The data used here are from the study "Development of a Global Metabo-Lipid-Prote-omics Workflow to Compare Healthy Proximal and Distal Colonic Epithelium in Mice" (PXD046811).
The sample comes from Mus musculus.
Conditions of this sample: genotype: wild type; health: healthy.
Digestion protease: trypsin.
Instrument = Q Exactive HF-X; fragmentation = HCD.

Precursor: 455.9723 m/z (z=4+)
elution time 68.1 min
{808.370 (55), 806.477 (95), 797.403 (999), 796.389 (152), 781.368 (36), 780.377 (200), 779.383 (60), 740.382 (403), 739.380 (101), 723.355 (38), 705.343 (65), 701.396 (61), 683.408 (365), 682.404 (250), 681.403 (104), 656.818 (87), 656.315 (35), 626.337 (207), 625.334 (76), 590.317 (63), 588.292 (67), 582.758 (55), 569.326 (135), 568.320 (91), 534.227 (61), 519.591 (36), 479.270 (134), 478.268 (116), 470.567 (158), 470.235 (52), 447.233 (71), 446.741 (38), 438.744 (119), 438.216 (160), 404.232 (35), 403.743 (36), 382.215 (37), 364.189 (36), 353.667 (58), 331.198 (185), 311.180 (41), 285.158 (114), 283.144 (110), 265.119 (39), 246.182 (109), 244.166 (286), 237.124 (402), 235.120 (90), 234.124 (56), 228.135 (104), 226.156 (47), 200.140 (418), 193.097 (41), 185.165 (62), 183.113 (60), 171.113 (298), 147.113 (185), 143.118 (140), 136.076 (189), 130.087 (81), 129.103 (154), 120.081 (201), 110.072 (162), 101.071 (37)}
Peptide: TYFPHFDVSHGSAQ[+0.9840]VK, 95%
Theoretical neutral mass: 1819.8529 Da
Explained intensity: 27%
Bonds covered: 8 of 15
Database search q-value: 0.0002
Observed mass: 1819.860 Da
Residues whose order the peaks leave open: T1-Y2, F6-S9, G11-Q14
Matched peaks: imm(H) 110.072, imm(F) 120.081, y1-H2O 129.103, y1-NH3 130.087, imm(Y) 136.076, y1 147.113, a2 237.124, y2 246.182, b2 265.119, y7 2+ 364.189, y12 3+ 438.216, y13 3+ 470.567, y14 3+ 519.591, y11 2+ 588.292, y6 590.317, y12 2+ 656.818, y13 2+ 705.343, y8-H2O 796.389